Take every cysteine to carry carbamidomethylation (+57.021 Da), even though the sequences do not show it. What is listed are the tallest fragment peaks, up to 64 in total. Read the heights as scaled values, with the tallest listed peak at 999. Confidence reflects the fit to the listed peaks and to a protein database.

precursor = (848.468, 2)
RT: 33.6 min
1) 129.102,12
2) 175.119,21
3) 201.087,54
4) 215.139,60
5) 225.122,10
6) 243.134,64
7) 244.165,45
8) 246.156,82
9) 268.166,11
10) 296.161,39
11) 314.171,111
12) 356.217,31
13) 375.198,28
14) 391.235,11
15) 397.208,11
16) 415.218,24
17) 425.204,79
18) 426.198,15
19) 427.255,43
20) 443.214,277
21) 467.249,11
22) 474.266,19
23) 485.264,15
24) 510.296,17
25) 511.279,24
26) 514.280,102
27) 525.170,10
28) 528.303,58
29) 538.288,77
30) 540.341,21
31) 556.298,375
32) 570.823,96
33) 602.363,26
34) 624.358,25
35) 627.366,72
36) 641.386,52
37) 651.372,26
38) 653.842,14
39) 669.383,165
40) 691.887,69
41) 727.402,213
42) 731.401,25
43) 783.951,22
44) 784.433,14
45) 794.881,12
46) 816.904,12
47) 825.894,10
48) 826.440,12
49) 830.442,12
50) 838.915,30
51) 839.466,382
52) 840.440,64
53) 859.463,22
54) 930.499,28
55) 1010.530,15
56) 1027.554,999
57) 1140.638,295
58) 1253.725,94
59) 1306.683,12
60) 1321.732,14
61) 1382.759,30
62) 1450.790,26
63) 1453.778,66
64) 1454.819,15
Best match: EIAEILPAQEKVEAR, probability 0.99
PTMs: none | Molecular formula: C74H126N20O25 | Share of listed intensity explained: 90% | Neutral mass: 1694.921 Da | Order not fixed by the main ion series: none
Peaks accounted for:
1) 129.102,12 ?
2) 175.119,21 y1
3) 201.087,54 internal-AE
4) 215.139,60 a2
5) 225.122,10 b2-H2O
6) 243.134,64 b2
7) 244.165,45 ?
8) 246.156,82 y2
9) 268.166,11 ?
10) 296.161,39 b3-H2O
11) 314.171,111 b3
12) 356.217,31 internal-EIL
13) 375.198,28 y3
14) 391.235,11 ?
15) 397.208,11 ?
16) 415.218,24 a4
17) 425.204,79 b4-H2O
18) 426.198,15 internal-PAQE
19) 427.255,43 internal-IAEI
20) 443.214,277 b4
21) 467.249,11 ?
22) 474.266,19 y4
23) 485.264,15 ?
24) 510.296,17 ?
25) 511.279,24 ?
26) 514.280,102 y9++
27) 525.170,10 ?
28) 528.303,58 a5
29) 538.288,77 b5-H2O
30) 540.341,21 ?
31) 556.298,375 b5
32) 570.823,96 y10++
33) 602.363,26 y5
34) 624.358,25 ?
35) 627.366,72 y11++
36) 641.386,52 a6
37) 651.372,26 b6-H2O
38) 653.842,14 ?
39) 669.383,165 b6
40) 691.887,69 y12++
41) 727.402,213 y13++
42) 731.401,25 y6
43) 783.951,22 y14++
44) 784.433,14 ?
45) 794.881,12 ?
46) 816.904,12 ?
47) 825.894,10 ?
48) 826.440,12 ?
49) 830.442,12 ?
50) 838.915,30 ?
51) 839.466,382 precursor-H2O++
52) 840.440,64 ?
53) 859.463,22 y7
54) 930.499,28 y8
55) 1010.530,15 y9-NH3
56) 1027.554,999 y9
57) 1140.638,295 y10
58) 1253.725,94 y11
59) 1306.683,12 ?
60) 1321.732,14 b12
61) 1382.759,30 y12
62) 1450.790,26 b13
63) 1453.778,66 ?
64) 1454.819,15 ?

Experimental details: The fragments were produced by HCD. Sample: chemically synthesised peptides.